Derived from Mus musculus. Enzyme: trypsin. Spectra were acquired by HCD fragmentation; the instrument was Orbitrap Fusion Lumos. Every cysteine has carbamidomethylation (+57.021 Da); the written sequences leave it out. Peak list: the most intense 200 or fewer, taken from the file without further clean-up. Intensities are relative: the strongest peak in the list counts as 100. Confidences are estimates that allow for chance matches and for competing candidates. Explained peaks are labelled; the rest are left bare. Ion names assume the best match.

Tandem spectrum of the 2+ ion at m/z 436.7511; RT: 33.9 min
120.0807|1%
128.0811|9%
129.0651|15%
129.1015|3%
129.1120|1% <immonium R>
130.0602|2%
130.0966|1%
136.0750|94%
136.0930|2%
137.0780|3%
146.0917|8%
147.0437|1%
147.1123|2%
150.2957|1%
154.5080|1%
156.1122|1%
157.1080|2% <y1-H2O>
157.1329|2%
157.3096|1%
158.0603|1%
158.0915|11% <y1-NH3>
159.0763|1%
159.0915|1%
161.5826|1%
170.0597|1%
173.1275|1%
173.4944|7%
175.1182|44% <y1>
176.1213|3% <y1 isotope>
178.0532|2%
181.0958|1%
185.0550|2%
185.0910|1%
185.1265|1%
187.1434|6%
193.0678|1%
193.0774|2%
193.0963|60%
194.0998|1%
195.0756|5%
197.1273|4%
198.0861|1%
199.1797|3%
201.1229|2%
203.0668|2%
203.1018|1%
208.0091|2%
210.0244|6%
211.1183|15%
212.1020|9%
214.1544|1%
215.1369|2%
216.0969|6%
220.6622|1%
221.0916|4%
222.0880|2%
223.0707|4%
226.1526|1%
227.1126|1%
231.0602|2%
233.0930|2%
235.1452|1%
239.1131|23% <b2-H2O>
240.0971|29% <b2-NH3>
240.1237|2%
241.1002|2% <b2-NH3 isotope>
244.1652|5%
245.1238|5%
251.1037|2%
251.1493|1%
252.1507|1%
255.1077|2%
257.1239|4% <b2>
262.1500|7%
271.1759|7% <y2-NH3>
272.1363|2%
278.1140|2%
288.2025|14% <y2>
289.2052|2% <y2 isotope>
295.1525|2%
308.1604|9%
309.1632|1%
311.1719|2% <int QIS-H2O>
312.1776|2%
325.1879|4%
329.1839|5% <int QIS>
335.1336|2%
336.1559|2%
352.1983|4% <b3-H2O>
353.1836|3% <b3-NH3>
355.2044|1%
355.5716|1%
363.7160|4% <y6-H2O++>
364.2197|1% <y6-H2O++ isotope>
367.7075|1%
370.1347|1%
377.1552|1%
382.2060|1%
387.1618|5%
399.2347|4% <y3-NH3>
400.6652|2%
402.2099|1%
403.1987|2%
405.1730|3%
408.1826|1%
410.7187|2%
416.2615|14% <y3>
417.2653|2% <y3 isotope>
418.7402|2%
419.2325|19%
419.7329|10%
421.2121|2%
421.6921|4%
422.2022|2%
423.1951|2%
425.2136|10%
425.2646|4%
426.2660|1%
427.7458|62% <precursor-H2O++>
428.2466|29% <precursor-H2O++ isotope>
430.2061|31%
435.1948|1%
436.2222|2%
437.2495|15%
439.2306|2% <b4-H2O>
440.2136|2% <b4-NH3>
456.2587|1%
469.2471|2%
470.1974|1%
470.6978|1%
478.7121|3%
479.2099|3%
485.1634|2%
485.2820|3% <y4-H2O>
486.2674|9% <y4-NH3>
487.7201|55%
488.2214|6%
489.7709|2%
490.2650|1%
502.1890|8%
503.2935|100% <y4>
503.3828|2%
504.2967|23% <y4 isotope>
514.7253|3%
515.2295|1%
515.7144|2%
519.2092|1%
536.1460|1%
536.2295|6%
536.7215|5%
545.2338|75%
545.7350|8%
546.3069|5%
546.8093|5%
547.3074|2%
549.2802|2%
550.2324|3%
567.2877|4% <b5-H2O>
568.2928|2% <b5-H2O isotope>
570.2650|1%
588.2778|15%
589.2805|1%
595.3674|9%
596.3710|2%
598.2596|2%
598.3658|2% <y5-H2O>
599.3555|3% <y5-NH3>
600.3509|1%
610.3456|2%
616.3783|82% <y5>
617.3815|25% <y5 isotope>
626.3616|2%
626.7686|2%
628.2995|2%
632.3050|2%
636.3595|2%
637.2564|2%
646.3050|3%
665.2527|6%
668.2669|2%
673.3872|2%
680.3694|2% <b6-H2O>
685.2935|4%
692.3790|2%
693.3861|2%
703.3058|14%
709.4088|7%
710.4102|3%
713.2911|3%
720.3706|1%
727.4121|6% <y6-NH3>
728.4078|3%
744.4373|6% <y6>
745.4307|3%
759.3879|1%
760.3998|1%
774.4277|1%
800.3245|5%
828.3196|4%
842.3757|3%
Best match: QQISQLR (confidence 99%)
Modified residues: none
Chemical formula: C36H65N13O12
Calculated mass: 871.4876 Da
Precursor error: +0.1 ppm
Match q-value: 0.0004
Protein match: Antiviral innate immune response effector IFIT1 (Ifit1, Q64282)
Species: Mus musculus
Order not fixed by the main ion series: none